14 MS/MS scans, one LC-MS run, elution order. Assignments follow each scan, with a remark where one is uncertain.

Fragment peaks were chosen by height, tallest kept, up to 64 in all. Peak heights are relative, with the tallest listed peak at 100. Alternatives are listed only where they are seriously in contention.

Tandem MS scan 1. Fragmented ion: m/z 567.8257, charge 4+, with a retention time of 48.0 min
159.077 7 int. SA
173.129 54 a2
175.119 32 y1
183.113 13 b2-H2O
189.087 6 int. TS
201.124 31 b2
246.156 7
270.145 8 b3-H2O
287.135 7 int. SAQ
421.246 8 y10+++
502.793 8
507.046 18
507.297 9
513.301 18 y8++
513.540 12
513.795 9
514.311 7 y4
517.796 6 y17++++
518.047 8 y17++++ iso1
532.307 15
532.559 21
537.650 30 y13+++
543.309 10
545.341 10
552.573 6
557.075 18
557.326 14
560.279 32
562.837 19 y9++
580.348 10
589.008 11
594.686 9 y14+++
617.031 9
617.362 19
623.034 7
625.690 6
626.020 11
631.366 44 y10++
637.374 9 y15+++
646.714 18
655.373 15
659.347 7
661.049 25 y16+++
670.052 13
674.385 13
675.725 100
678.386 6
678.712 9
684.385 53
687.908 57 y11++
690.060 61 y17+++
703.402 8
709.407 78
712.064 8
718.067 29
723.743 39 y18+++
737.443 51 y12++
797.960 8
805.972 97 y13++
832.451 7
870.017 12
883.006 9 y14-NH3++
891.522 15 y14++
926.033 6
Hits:
  VTSAQK(+43.01)HVLHVQLNRPNKR - probable
Molecular formula: C97H166N36O27; Monoisotopic mass: 2267.2723 Da; Explained intensity: 51%; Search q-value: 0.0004

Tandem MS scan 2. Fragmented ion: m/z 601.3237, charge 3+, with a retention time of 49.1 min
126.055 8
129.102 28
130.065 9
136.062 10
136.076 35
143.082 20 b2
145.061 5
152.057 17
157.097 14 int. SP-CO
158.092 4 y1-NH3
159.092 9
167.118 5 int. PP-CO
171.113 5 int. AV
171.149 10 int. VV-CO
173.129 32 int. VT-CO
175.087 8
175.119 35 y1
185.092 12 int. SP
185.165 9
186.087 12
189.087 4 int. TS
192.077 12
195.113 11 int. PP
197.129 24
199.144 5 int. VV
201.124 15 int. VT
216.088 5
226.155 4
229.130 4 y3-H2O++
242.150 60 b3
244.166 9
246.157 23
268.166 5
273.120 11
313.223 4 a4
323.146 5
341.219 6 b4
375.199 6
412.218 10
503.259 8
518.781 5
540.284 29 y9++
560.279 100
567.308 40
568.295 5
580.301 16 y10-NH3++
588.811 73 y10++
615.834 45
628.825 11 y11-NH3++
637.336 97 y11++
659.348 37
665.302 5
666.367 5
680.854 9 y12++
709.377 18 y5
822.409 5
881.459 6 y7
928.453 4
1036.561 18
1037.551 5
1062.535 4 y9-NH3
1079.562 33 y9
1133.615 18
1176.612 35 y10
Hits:
  AAVVTSPPPTTAPHK(+43.01)ER - probable
Molecular formula: C78H128N24O25; Monoisotopic mass: 1800.9482 Da; Explained intensity: 51%; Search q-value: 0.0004

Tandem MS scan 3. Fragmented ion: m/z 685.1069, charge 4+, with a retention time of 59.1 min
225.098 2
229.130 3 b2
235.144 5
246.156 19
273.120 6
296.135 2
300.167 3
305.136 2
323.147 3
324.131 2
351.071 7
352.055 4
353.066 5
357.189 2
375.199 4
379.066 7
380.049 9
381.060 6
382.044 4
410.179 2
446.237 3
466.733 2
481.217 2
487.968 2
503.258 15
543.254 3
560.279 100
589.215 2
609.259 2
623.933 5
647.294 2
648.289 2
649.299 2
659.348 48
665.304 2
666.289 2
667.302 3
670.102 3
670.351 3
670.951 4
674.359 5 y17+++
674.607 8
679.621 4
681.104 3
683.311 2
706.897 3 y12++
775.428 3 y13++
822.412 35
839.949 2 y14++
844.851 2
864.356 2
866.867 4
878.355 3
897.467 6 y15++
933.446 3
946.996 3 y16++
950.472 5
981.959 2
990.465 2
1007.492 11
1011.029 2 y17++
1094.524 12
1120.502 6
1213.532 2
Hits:
  K(+43.01)GKQTMQVDEHARPQTTLEQLQK - uncertain

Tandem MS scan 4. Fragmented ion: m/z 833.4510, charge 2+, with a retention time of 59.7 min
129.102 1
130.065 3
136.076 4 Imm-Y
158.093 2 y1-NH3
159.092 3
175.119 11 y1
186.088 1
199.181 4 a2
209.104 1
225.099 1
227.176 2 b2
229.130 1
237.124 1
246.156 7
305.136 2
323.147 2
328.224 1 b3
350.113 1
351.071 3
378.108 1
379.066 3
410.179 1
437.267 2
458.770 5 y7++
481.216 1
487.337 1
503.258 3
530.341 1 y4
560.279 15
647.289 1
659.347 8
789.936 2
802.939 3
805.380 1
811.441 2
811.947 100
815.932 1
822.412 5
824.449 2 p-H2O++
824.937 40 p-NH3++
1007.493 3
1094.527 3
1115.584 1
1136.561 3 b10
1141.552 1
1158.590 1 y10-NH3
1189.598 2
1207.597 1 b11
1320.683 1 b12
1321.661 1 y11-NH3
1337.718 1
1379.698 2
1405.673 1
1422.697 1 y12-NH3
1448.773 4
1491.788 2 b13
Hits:
  LITYGSDRTEALK(+43.01)R - favoured

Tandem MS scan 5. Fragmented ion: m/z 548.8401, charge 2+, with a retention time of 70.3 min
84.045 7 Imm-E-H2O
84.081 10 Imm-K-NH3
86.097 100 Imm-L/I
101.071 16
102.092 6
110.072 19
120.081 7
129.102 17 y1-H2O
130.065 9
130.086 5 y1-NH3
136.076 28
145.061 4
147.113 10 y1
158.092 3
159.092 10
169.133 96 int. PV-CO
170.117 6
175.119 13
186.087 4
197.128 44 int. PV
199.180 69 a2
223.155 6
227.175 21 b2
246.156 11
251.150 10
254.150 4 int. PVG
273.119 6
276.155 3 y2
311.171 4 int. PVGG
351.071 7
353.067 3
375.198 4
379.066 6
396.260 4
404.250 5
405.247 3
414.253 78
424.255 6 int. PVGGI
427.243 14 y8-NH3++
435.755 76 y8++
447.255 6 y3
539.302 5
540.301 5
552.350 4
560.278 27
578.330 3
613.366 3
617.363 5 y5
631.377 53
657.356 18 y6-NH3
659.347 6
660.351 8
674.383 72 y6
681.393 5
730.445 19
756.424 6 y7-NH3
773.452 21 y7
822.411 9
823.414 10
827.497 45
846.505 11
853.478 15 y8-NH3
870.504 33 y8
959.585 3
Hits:
  ILPVGGIK(+43.01)EK - probable
Molecular formula: C50H89N13O14; Monoisotopic mass: 1095.6652 Da; Explained intensity: 58%; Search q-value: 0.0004

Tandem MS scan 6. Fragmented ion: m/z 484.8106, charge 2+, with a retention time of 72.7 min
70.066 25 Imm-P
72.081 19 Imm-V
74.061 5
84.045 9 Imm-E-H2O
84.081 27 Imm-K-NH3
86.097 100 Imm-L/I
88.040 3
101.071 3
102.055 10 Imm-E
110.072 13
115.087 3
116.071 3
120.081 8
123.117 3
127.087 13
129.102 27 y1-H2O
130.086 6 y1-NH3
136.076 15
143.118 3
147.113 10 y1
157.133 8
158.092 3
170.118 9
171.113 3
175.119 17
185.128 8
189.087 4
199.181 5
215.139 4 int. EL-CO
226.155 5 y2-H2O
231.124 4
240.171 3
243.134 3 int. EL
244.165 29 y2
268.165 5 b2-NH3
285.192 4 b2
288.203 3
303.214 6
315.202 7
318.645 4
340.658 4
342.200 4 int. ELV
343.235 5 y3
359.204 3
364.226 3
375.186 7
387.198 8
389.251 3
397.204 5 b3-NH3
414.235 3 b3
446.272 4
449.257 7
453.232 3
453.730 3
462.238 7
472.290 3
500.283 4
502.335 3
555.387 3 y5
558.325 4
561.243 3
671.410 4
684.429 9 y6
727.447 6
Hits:
  LK(+43.01)ELVVPK - favoured
  (+43.01)-LKELVVPK - outside chance

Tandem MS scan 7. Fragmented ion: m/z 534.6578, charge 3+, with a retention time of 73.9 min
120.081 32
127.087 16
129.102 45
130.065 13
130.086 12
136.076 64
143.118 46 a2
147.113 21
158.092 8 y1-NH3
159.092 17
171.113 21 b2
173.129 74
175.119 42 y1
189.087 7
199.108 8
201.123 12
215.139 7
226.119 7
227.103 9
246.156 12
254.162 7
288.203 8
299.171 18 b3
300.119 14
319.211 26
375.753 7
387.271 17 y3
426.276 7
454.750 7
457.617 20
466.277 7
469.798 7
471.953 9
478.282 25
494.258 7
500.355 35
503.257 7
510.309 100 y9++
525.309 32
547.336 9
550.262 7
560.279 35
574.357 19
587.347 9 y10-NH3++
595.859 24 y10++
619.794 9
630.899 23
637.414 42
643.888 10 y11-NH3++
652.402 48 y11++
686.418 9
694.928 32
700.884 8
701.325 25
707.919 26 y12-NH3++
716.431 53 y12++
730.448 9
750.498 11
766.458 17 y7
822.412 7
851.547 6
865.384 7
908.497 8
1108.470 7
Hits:
  AVQLK(+43.01)PRPPQGLVR - probable
Molecular formula: C71H124N24O18; Monoisotopic mass: 1600.9525 Da; Explained intensity: 34%; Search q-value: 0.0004

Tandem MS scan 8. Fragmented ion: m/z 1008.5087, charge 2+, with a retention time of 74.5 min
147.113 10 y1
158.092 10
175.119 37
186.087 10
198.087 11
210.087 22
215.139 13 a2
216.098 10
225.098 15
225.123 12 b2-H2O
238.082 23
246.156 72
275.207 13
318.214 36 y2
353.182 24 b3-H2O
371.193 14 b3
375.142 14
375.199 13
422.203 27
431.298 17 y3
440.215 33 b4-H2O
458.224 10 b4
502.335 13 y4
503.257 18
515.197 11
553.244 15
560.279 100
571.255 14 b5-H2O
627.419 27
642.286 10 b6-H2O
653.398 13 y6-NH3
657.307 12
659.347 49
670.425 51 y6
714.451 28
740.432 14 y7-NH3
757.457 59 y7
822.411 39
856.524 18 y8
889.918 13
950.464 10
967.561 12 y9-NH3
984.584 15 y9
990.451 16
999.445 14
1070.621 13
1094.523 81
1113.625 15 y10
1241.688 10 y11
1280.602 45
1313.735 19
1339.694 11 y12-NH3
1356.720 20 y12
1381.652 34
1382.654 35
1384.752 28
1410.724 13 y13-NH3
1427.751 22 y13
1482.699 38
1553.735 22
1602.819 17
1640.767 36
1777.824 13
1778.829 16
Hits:
  ELQSMADQEQVSPAAIK(+43.01)K - probable
Molecular formula: C84H142N24O31S; Monoisotopic mass: 2014.9994 Da; Explained intensity: 32%; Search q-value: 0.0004

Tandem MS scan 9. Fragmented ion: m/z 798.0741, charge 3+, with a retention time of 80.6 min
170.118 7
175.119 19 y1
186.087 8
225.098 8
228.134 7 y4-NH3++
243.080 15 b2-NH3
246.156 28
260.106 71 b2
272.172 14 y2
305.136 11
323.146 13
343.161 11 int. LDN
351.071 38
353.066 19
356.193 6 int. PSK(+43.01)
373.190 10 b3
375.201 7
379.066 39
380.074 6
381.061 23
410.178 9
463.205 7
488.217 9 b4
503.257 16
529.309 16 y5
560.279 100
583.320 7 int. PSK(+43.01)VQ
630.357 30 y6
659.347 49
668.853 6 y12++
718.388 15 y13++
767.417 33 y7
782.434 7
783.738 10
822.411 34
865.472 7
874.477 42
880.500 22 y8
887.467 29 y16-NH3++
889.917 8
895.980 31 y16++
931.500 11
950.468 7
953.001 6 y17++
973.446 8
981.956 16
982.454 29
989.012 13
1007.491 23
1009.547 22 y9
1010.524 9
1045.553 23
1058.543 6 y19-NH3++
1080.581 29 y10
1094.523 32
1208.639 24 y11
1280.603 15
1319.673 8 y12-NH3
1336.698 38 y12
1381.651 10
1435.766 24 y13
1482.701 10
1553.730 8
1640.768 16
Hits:
  MQLDNPSK(+43.01)VQQAELHTGSLPR - favoured

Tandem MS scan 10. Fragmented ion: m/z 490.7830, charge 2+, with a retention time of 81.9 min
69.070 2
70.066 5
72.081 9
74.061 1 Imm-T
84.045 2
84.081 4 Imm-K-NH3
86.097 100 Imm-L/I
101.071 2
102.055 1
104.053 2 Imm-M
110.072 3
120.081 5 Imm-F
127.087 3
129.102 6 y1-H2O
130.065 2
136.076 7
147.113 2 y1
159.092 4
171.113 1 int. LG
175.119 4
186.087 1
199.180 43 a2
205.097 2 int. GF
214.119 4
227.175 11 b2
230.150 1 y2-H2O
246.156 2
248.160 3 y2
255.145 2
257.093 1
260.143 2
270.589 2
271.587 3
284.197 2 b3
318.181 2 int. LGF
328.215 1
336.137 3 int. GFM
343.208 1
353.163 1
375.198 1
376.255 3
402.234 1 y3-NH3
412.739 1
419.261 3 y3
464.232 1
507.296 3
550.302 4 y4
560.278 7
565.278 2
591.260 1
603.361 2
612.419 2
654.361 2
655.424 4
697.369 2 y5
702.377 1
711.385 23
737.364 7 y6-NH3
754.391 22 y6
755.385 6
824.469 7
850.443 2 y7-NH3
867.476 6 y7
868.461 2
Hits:
  ILGFMK(+43.01)TK - probable
Molecular formula: C45H77N11O11S; Monoisotopic mass: 979.5525 Da; Explained intensity: 64%; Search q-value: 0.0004

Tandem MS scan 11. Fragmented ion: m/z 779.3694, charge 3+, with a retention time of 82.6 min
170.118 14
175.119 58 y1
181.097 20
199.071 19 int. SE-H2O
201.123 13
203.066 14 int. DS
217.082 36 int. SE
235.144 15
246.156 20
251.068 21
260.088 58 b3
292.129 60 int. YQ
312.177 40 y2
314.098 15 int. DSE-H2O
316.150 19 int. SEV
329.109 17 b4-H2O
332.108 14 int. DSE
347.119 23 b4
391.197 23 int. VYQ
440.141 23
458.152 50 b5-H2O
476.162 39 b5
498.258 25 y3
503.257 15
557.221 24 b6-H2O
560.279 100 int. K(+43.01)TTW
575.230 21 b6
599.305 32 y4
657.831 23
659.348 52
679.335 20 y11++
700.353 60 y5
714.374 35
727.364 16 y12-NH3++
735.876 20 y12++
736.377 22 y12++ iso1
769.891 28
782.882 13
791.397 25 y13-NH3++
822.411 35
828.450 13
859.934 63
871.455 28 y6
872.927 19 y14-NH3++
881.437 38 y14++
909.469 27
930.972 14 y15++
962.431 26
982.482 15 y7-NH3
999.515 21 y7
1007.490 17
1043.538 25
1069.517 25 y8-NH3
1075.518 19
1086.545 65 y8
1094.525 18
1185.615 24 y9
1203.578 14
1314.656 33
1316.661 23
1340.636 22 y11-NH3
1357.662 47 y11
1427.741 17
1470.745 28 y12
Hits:
  SGDSEVYQLGDVSQK(+43.01)TTWHR - probable
Molecular formula: C99H150N30O36; Monoisotopic mass: 2335.0829 Da; Explained intensity: 66%; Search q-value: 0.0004

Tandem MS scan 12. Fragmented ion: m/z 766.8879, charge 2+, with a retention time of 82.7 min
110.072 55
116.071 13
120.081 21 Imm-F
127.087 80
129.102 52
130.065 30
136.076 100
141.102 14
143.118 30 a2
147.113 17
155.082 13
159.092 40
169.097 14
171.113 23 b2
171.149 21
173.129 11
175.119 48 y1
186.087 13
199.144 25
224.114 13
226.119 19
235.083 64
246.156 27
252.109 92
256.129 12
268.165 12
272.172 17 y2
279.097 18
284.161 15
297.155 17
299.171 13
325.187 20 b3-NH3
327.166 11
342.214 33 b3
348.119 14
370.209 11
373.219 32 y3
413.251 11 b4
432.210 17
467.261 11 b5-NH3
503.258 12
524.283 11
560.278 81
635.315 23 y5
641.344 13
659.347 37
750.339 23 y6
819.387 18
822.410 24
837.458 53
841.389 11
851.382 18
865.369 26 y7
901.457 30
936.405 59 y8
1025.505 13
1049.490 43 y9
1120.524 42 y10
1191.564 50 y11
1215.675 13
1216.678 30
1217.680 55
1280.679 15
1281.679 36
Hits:
  AVK(+43.01)AALADDFDTPR - probable
Molecular formula: C66H105N19O23; Monoisotopic mass: 1531.7631 Da; Explained intensity: 28%; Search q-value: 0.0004

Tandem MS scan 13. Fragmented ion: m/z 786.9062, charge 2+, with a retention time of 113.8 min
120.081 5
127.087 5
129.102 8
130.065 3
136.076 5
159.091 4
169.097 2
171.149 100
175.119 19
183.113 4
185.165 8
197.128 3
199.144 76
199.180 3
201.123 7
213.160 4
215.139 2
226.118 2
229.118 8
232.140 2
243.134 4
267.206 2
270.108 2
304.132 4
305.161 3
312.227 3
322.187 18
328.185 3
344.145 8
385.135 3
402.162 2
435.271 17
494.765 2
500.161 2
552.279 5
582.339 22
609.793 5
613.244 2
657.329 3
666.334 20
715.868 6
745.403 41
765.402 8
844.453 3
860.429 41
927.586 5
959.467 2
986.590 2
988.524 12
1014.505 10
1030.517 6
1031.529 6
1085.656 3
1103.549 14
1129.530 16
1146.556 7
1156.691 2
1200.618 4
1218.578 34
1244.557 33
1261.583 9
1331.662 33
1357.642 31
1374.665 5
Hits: no reliable match

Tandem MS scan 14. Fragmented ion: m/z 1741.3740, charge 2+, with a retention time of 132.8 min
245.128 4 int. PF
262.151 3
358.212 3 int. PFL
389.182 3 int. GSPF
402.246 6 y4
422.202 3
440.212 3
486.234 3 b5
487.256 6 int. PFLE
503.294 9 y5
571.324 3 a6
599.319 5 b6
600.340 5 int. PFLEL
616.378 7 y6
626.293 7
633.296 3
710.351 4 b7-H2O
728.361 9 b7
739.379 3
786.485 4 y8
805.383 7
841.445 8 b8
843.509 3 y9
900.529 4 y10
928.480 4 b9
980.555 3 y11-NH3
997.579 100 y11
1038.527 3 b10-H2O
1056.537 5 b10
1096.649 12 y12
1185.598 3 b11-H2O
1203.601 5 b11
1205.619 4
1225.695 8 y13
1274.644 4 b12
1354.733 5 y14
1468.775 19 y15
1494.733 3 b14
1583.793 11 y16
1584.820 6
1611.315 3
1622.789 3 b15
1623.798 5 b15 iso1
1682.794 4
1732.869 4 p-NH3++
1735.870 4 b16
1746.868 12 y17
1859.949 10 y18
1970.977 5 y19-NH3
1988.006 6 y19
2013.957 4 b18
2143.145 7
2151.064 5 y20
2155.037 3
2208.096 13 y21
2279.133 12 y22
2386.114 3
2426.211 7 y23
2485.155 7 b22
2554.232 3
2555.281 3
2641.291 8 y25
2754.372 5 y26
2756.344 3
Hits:
  PGSPFLELSQFAGYQLYDNEEVPGGGIITGIGR - secure
Molecular formula: C158H237N39O50; Monoisotopic mass: 3480.7201 Da; Explained intensity: 85%; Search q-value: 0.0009

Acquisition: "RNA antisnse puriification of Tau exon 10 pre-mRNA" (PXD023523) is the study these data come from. The biological material was derived from Homo sapiens. Experimental condition: strain: SH-SY5Y; material: cells; genotype: stably expressing Tau minigene; treatment: Tau minigene pre-mRNA probe pull-down; extract: RNA antisense purification after UV crosslinking. Cleavage enzyme: trypsin. Spectra from Q Exactive HF, fragmentation method HCD.